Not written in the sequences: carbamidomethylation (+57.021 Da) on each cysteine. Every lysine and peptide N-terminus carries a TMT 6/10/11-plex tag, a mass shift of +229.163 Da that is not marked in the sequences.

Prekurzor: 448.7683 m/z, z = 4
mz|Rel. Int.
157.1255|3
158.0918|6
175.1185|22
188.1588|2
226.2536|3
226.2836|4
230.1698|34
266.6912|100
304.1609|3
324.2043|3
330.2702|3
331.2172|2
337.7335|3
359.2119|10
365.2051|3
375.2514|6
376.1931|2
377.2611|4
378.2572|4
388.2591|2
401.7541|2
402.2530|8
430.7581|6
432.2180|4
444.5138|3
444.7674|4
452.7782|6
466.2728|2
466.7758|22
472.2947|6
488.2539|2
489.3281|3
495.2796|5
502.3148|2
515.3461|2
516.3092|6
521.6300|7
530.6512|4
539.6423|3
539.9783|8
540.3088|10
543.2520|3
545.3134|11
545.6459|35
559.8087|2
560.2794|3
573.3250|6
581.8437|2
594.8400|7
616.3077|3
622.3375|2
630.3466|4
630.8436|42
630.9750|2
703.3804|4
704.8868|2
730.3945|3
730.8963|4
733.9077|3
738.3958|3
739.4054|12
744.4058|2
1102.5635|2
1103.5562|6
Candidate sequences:
1. SKEEVNDKR [0.99]
Modifications: only the fixed ones | Calculated monoisotopic mass: 1791.0459 Da | Error: -1.0 ppm | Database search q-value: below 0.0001 | From protein: Polycomb complex protein BMI-1 (BMI1, P35226) | Observed mass: 1791.044 Da
Assignments: 158.09 y1-NH3, 175.12 y1, 230.17 cleaved tag, 266.69 y2++, 324.20 y3++, 337.73 b2++, 402.25 b3++, 430.76 y5++, 444.51 precursor-NH3++++, 444.77 precursor-NH3++++ M+1, 466.78 b4++, 495.28 y6++, 515.35 y2-NH3, 516.31 b5++, 539.98 b8+++, 540.31 b8+++ M+1, 559.81 y7++, 573.33 b6++, 622.34 b7-NH3++, 630.84 b7++, 744.41 y4-NH3

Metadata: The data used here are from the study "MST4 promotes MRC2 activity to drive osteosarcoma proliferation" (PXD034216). The sample material stems from Homo sapiens. Sample conditions: strain: SaOS-2; material: osteosarcoma cells; tmt mix: MST4 overexpression and empty vector control, three replicates each. For digestion, trypsin was used. Acquisition details: instrument Orbitrap Fusion, fragmentation HCD.